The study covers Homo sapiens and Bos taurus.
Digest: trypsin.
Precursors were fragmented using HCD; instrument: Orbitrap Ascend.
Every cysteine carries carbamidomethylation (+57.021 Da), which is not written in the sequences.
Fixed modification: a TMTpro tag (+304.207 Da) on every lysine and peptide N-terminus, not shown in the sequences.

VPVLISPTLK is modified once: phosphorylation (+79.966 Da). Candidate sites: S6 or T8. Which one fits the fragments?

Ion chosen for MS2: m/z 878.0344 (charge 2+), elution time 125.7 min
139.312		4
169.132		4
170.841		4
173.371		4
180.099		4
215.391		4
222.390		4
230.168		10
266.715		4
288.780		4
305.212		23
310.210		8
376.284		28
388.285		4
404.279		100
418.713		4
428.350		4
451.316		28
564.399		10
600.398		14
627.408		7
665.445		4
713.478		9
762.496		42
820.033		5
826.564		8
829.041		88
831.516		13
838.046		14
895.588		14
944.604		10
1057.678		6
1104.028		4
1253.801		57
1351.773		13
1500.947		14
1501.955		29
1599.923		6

S6 is the site: VPVLIS(+79.97)PTLK. It is S6, and not T8, that fits y3 at 665.445 and y4 at 762.496.

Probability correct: 99%
Annotated peaks:
* 451.316 = y1
* 564.399 = y2
* 665.445 = y3
* 762.496 = y4
* 1351.773 = y9
* 404.279 = b1
* 600.398 = b3
* 713.478 = b4
* 826.564 = b5
* 831.516 = y5-H3PO4
* 944.604 = y6-H3PO4
* 1057.678 = y7-H3PO4
* 1253.801 = y9-H3PO4
* 627.408 = y9-H3PO4(2+)
* 895.588 = b6-H3PO4
* 376.284 = a1
* 829.041 = p-H3PO4(2+)
* 310.210 = int. PVL
* 305.212 = cleaved tag